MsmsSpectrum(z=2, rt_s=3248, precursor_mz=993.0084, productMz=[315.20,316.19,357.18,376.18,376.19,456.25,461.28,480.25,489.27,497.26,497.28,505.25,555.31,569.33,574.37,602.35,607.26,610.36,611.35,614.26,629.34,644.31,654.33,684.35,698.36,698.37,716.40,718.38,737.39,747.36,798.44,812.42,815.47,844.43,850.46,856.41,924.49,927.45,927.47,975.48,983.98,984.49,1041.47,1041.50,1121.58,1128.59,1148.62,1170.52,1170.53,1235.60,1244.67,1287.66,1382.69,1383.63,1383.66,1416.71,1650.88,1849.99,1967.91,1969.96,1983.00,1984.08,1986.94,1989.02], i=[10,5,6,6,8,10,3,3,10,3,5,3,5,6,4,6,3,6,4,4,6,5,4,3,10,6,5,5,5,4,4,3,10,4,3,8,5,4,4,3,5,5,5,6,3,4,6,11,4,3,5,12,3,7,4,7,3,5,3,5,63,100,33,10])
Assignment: LFDILNVENAASESTYAK (0.99)
Modified residues: none
Theoretical neutral mass: 1983.9789 Da
Mass error: +11.7 ppm
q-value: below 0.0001
Source protein: Uridine phosphorylase (deoD, A0A3M7TEY6)
Location: 100-117
Order not shown by the fragments: L1-D3, A11-S12, S14-K18
Ion assignments: 856.41: y8; 927.45: y9; 1041.50: y10; 1170.53: y11; 1383.63: y13; 376.18: b3; 489.27: b4; 602.35: b5; 716.40: b6; 815.47: b7; 1287.66: b12; 1416.71: b13; 798.44: b7-17; 927.47: b8-17; 461.28: a4; 574.37: a5; 983.98: p-18^2; 984.49: p-17^2

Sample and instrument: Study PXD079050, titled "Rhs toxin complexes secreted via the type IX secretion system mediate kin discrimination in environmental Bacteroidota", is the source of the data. organism=Chryseobacterium nematophagum. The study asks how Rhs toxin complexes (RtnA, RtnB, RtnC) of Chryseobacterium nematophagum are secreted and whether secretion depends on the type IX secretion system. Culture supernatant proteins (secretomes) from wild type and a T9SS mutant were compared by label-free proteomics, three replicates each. Conditions of this sample: material: culture supernatant (secreted proteins); time: overnight culture; extract: TCA precipitation. The protein sample was treated with trypsin for digestion. Instrument of acquisition: timsTOF HT.